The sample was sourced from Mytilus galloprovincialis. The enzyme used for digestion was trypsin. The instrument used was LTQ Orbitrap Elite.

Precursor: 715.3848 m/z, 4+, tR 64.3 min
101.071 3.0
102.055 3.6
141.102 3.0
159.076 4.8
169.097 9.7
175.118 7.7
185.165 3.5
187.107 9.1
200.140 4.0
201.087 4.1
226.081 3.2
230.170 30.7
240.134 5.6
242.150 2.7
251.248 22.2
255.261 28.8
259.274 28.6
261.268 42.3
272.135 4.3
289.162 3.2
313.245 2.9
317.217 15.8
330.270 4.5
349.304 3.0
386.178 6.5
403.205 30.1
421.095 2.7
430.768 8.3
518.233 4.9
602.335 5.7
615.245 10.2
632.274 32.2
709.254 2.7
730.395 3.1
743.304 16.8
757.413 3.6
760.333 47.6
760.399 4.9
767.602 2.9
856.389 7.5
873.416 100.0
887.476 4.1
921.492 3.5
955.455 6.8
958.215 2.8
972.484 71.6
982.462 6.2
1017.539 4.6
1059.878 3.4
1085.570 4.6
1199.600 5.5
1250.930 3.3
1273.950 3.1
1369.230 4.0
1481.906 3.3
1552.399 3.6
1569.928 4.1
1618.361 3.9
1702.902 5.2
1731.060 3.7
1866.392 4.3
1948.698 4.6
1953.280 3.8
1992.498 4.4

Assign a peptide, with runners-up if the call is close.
{"VSAEDK[+229.1629]GTGNK[+229.1629]NNIVIQNDNNR": "99%"}

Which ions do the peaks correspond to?
101.071 = immonium Q; 102.055 = immonium E; 159.076 = SA internal; 169.097 = b2-H2O; 175.118 = y1; 187.107 = b2; 201.087 = AE internal; 230.170 = whole tag; 240.134 = b3-H2O; 242.150 = IQ internal; 272.135 = y2-NH3; 289.162 = y2; 386.178 = y3-NH3; 403.205 = y3; 518.233 = y4; 602.335 = EDK[+229.1629] internal; 615.245 = y5-NH3; 632.274 = y5; 743.304 = y6-NH3; 760.333 = y6; 856.389 = y7-NH3; 873.416 = y7; 887.476 = b13++; 921.492 = y14++; 955.455 = y8-NH3; 972.484 = y8; 1017.539 = b8; 1085.570 = y9; 1199.600 = y10

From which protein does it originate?
Endoplasmic reticulum chaperone BIP (MGAL_10B043700, A0A8B6DZ82), residues 561 to 582; number of other genes with the same peptide: 1.

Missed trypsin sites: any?
Number missed: 2, directly after K6 and K11.